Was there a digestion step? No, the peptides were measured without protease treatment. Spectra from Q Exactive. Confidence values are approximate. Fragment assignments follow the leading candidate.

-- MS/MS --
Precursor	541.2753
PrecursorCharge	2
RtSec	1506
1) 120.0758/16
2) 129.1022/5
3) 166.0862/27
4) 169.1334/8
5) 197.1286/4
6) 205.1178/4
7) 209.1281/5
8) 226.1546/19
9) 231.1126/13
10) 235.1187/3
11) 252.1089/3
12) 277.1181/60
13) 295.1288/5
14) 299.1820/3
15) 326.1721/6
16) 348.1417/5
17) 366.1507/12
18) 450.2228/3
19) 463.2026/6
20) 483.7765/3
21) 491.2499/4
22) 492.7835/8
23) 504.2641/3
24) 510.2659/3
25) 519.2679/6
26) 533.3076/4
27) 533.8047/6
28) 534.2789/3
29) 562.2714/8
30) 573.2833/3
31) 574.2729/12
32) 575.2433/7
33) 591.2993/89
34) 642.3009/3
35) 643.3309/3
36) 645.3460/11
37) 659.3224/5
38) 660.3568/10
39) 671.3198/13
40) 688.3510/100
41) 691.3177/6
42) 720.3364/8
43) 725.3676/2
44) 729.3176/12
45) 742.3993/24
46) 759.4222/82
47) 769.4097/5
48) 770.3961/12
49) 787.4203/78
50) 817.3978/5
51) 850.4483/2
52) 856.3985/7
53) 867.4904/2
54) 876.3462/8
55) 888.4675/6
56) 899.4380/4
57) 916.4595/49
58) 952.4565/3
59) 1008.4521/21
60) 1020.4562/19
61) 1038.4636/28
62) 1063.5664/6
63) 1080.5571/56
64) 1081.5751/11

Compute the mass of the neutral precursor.
Multiplying (m/z − 1.00728) by 2 gives a neutral mass of 1080.536 Da.

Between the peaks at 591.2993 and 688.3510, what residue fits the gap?
For a gap of 97.0517, the match is proline (P), with residue mass 97.0528.

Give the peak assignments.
[(166.0862, "y1 +F"), (491.2499, "y4 +PEV"), (856.3985, "y7 +YMA"), (226.1546, "b2 +KP"), (591.2993, "b5 +YMA"), (688.3510, "b6 +P"), (817.3978, "b7 +E"), (916.4595, "b8 +V"), (209.1281, "b2-NH3"), (573.2833, "b5-H2O"), (574.2729, "b5-NH3"), (671.3198, "b6-NH3"), (899.4380, "b8-NH3"), (450.2228, "b8-NH3++"), (660.3568, "a6"), (888.4675, "a8"), (326.1721, "internal PEV"), (366.1507, "internal YMA"), (463.2026, "internal PYMA")]

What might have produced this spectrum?
1. KPYMAPEVF | 98%

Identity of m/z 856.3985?
The ion y7 accounts for m/z 856.3985: the last 7 residues (YMAPEVF), charge 1+.

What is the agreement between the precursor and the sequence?
The m/z should be 541.2730 in theory, so the error is +4.3 ppm.